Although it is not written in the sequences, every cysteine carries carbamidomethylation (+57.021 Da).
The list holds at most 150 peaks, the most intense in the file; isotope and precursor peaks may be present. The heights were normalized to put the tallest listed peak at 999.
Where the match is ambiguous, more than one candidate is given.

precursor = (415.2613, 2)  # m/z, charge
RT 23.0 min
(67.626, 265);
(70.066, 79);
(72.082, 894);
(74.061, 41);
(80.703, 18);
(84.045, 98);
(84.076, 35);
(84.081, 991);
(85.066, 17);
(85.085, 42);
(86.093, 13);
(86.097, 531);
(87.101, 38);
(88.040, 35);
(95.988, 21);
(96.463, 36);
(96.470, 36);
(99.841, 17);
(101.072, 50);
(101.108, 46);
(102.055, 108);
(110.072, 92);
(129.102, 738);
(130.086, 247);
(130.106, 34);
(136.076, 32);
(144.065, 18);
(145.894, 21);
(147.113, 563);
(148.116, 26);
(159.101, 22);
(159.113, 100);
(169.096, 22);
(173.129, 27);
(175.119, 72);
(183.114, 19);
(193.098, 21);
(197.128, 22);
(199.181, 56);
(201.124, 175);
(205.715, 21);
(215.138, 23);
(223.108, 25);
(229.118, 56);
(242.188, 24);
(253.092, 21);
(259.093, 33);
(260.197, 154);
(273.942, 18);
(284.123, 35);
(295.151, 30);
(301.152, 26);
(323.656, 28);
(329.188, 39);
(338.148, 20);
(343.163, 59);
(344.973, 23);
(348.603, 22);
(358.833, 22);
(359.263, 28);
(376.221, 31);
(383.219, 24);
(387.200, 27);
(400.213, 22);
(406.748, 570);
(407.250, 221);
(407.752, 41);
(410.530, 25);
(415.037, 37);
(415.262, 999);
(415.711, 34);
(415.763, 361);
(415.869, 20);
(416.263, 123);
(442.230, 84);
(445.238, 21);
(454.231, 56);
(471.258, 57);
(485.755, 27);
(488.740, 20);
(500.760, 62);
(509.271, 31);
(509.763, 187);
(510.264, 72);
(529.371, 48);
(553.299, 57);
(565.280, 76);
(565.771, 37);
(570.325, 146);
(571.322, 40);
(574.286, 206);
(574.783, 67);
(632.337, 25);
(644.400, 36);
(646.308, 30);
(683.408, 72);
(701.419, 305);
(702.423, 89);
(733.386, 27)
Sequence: KGDVAVLK (confident, 99%)
Modified residues: none; Formula: C37H68N10O11; Monoisotopic mass: 828.5069 Da; Precursor error: +1.4 ppm; Explained intensity: 71%; From protein: Trifunctional enzyme subunit alpha, mitochondrial (WBGene00099283, A0A2A6BV34); Measured neutral mass: 828.508 Da; Residues the ladder does not order: V4-A5
Peak assignments: 72.082 is imm V | 84.081 is imm K-NH3 | 85.085 is imm K-NH3 isotope | 86.097 is imm L/I | 87.101 is imm L/I isotope | 88.040 is imm D | 101.108 is a1 | 129.102 is y1-H2O | 130.086 is y1-NH3 | 130.106 is y1-H2O isotope | 147.113 is y1 | 148.116 is y1 isotope | 169.096 is b2-NH3 | 242.188 is y2-H2O | 260.197 is y2 | 284.123 is b3-NH3 | 301.152 is b3 | 343.163 is internal-GDVA | 359.263 is y3 | 406.748 is prec-NH3++ | 407.250 is prec-NH3++ isotope | 407.752 is prec-NH3++ 2nd isotope | 415.262 is prec++ | 415.763 is prec++ isotope | 416.263 is prec++ 2nd isotope | 454.231 is b5-NH3 | 471.258 is b5 | 529.371 is y5 | 553.299 is b6-NH3 | 570.325 is b6 | 644.400 is y6 | 683.408 is b7 | 701.419 is y7 | 702.423 is y7 isotope

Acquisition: The study covers Caenorhabditis briggsae and Pristionchus pacificus. Experimental condition: material: whole animals (gravid adults); genotype: wild type; treatment: IgG control (rabbit IgG); time: adult; extract: immunoprecipitation. The proteins underwent trypsin digestion. The measurements used Q Exactive Plus as the mass spectrometer and HCD for fragmentation.